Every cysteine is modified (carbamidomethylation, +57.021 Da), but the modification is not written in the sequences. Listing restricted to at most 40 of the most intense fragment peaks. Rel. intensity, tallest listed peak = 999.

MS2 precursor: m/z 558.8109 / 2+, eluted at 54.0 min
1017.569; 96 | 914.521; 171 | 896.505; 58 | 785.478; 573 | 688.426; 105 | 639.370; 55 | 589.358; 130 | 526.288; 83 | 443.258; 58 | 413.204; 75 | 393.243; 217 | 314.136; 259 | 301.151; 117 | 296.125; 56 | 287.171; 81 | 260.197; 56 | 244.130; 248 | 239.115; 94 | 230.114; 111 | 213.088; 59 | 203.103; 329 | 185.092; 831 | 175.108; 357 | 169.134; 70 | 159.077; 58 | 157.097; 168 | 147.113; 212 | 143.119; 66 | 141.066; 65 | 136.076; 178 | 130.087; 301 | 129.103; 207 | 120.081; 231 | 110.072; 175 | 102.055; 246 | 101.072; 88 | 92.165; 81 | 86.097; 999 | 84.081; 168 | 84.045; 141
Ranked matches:
1. TTEPVSELLK [0.99]
Mods: none
Mass error: -0.1 ppm
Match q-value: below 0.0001
Observed mass: 1115.607 Da
Fragment matches:
147.113	y1
260.197	y2
589.358	y5
688.426	y6
785.478	y7
393.243	y7++
914.521	y8
203.103	b2
129.103	y1-H2O
130.087	y1-NH3
896.505	y8-H2O
185.092	b2-H2O
314.136	b3-H2O
175.108	a2
413.204	int EPVS
526.288	int PVSEL
639.370	int PVSELL
84.045	Imm-E-H2O
84.081	Imm-K-NH3
86.097	Imm-L/I
102.055	Imm-E

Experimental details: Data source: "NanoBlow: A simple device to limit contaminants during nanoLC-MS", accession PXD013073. The sample originates from Mus musculus. Sample conditions: material: brain tryptic digest; dose: 100 ng peptide injected. The peptides come from proteins digested with trypsin. Instrument: Q Exactive (fragmentation by HCD).